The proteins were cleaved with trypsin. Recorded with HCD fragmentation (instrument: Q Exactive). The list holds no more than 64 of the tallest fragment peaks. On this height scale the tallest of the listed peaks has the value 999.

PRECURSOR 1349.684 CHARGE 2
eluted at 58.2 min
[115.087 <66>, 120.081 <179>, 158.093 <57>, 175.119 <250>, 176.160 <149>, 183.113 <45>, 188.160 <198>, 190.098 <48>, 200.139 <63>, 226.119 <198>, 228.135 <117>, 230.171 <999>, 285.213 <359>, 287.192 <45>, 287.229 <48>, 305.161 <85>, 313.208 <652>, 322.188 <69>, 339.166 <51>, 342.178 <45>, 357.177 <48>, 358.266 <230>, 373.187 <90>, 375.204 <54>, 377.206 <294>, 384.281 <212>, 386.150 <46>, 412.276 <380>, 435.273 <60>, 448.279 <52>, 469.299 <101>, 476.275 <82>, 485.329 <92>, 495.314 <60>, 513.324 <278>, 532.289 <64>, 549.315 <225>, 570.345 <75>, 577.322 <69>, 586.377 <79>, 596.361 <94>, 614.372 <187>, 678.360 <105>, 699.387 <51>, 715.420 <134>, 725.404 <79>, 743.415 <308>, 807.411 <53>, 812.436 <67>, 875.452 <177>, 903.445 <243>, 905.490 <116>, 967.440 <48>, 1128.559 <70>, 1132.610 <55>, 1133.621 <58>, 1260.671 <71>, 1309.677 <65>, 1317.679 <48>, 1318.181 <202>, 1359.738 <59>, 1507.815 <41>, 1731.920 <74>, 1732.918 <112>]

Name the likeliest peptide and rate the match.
{"(tmt)-M(ox)VTTEC(cam)PQFVQNINIENLFR": 0.99}

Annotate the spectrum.
immonium F = 120.081, y1-NH3+ = 158.093, y1+ = 175.119, cleaved tag = 230.171, y2-NH3+ = 305.161, y2+ = 322.188, NIE-H2O internal = 339.166, VQN internal = 342.178, NIE internal = 357.177, PQF internal = 373.187, QFV internal = 375.204, b1+ = 377.206, C(cam)PQ internal = 386.150, b2-CH4SO+ = 412.276, y3+ = 435.273, a2+ = 448.279, b2+ = 476.275, b3-CH4SO+ = 513.324, y4-NH3+ = 532.289, y4+ = 549.315, b3+ = 577.322, b4-CH4SO+ = 614.372, b5-CH4SO+ = 743.415, b5+ = 807.411, b6-CH4SO+ = 903.445, y7+ = 905.490, b6+ = 967.440, b8-CH4SO+ = 1128.559, y9+ = 1132.610, y9+ isotope = 1133.621, y10+ = 1260.671, p-CH4SO++ = 1317.679, y11+ = 1359.738, y14+ = 1731.920, y14+ isotope = 1732.918

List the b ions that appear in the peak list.
b1, b2, b3, b5 and b6.

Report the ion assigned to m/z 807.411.
Ion: b5+. m/z: 807.411. Corresponds to the first 5 residues (MVTTE), charge 1+.

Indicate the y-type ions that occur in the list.
y1, y2, y3, y4, y7, y9, y10, y11 and y14.

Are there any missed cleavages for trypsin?
It has none.